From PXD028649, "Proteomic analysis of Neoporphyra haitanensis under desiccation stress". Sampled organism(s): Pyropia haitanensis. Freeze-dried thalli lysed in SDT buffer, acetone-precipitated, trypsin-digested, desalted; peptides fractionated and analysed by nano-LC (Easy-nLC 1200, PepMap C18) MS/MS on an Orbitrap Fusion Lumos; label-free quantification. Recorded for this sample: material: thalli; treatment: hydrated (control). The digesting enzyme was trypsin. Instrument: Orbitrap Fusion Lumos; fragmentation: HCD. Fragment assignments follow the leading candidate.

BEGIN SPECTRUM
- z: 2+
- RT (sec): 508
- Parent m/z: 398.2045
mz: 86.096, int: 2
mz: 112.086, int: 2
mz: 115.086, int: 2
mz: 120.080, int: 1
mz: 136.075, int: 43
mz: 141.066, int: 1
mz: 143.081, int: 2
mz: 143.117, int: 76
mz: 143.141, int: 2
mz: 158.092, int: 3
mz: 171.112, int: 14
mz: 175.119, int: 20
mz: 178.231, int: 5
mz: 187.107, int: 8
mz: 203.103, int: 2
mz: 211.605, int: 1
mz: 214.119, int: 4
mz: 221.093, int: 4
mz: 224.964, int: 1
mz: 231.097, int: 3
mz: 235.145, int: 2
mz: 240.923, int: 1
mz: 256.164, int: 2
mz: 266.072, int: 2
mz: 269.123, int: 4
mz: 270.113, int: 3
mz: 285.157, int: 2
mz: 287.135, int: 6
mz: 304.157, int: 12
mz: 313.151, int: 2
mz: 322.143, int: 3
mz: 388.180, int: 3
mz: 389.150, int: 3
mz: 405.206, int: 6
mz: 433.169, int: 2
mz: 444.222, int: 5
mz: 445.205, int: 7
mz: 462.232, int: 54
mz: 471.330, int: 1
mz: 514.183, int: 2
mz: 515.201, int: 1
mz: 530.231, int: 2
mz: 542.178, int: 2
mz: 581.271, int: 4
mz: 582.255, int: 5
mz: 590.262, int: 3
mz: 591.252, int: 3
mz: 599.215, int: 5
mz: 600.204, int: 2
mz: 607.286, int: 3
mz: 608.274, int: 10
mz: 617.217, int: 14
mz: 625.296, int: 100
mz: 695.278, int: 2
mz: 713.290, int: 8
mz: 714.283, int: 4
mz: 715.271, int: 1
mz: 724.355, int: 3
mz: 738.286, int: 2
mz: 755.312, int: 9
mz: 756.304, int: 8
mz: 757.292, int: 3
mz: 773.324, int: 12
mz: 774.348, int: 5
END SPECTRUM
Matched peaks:
175.119: y(1)
304.157: y(2)
405.206: y(3)
462.232: y(4)
625.296: y(5)
313.151: y(5)^2
724.355: y(6)
171.112: b(2)
158.092: y(1)-NH3
287.135: y(2)-NH3
388.180: y(3)-NH3
444.222: y(4)-H2O
445.205: y(4)-NH3
607.286: y(5)-H2O
608.274: y(5)-NH3
143.117: a(2)
203.103: internal TE-CO
221.093: internal YG
231.097: internal TE
112.086: immonium R-NH3
136.075: immonium Y
Peptide: AVYGTER
Match confidence: almost certain, 99%
Modifications: none; Theoretical neutral mass: 794.3923 Da; Error: +2.7 ppm; Bonds covered: 6 of 6; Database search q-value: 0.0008; Precursor neutral mass: 794.394 Da; Residues whose order the peaks leave open: none